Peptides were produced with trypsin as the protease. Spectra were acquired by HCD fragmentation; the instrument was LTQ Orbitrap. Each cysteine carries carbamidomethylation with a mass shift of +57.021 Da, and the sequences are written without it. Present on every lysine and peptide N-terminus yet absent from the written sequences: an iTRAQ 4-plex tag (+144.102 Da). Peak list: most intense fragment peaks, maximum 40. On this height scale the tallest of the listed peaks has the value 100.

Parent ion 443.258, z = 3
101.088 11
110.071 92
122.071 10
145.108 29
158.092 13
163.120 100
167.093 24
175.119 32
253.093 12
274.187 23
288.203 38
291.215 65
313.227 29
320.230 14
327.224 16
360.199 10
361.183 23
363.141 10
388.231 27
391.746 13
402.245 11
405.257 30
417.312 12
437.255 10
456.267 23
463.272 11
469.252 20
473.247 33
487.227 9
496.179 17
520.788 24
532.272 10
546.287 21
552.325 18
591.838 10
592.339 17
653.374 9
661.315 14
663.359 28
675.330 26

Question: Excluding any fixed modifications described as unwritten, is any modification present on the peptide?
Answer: No, none.

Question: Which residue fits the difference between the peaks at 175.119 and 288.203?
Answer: The spacing comes out at 113.084. That corresponds to leucine or isoleucine (L/I), residue mass 113.084.

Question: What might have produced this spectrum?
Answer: KVHEEEIR
Assignment confidence: 0.99
Other candidates: nothing close

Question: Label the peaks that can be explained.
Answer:
  110.071 imm(H)
  158.092 y1-NH3+
  175.119 y1+
  288.203 y2+
  327.224 b3++
  391.746 b4++
  417.312 b1+
  437.255 parent-H2O+++
  456.267 b5++
  520.788 b6++
  546.287 y4+
  675.330 y5+

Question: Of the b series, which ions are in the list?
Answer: b1, b3, b4, b5 and b6.

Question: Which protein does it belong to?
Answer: Desmin (DES, P17661), residues 241 to 248.

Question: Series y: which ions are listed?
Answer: y1, y2, y4 and y5.

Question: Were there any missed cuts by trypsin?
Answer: Yes, 1; the enzyme did not cut after K1.